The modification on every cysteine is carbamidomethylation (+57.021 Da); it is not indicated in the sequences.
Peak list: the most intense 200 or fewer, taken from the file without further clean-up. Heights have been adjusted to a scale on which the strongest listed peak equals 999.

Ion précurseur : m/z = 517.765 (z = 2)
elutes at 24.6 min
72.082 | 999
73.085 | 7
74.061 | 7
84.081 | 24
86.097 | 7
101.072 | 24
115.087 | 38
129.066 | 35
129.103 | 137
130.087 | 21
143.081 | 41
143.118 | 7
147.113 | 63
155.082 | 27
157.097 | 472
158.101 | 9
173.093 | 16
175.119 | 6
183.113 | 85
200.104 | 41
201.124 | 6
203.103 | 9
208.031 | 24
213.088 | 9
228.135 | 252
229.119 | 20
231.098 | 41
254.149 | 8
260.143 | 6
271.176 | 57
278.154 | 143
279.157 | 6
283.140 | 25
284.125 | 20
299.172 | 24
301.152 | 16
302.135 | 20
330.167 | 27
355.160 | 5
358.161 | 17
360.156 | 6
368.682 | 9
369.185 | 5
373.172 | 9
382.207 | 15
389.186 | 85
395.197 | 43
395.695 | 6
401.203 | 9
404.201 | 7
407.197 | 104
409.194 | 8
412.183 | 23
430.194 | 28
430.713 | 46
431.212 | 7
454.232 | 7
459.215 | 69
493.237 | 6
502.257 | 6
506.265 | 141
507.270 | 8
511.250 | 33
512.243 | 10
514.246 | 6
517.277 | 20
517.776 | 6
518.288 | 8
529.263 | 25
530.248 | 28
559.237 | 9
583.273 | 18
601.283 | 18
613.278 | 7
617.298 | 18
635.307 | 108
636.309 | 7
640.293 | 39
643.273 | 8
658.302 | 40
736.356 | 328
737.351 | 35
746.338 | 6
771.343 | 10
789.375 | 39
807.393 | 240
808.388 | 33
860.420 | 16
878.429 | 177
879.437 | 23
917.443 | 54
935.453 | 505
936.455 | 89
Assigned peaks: V immonium at 72.082, y_9 at 935.453, b_2 at 157.097, y_6 at 736.356, b_3 at 228.135, y_7 at 807.393, y_8 at 878.429, y_2 at 278.154, y_4 at 506.265, a_2 at 129.103, y_5 at 635.307, y_3 at 407.197, y_9 13C at 936.455, y_3-H2O at 389.186, y_1 at 147.113, a_4 at 271.176, y_9-H2O at 917.443, y_8-H2O++ at 430.713, y_7-H2O++ at 395.197, int. AA at 143.081, int. GAA at 200.104, int. TE at 231.098, y_7-H2O at 789.375, int. AA-CO at 115.087, int. GA at 129.066, b_6-H2O at 511.250, int. AT-H2O at 155.082, int. TEV at 330.167, b_6 at 529.263, int. GA-CO at 101.072, b_4 at 299.172, K-NH3 immonium at 84.081, y_8 13C at 879.437, y_1-NH3 at 130.087, int. ATE at 302.135, int. EV at 229.119, int. ATE-H2O at 284.125, y_5-H2O at 617.298, int. EVE at 358.161, int. AT at 173.093, int. GAAT at 301.152, y_8-H2O at 860.420, b_5-H2O at 382.207, b_2 13C at 158.101, int. ATEV at 401.203, int. AATE at 373.172, y_6++ at 368.682, int. TE-H2O at 213.088, int. TE-CO at 203.103, y_4 13C at 507.270, y_5 13C at 636.309, V immonium 13C at 73.085, T immonium at 74.061, y_7++ at 404.201, y_8-H2O++ 13C at 431.212, y_2-H2O at 260.143, y_2 13C at 279.157, int. EV-CO at 201.124, y_7-H2O++ 13C at 395.695, y_6++ 13C at 369.185
Best match: VGAATEVEMK
How sure: 0.99
Molecular formula: C43H75N11O16S
Bond coverage: 9 of 9
Stretches of unproven order: none

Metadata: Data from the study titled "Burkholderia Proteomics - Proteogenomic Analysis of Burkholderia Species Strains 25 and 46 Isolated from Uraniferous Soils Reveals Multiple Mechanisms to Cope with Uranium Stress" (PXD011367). The specimen is from Burkholderia sp. H5.7(2011). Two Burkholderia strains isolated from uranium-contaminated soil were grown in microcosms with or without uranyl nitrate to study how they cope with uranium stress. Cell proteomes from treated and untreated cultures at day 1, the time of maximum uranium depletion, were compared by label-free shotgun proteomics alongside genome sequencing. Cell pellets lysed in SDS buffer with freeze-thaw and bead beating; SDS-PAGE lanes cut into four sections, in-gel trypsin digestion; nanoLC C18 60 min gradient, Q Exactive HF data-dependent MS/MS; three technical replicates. Conditions of this sample: strain: SRS-46; genome: SAMN08567954; material: cells; treatment: untreated (no uranium); dose: 0 µM uranium; time: 1 day; medium: 4 M medium with 0.04% yeast extract. Protease used: trypsin.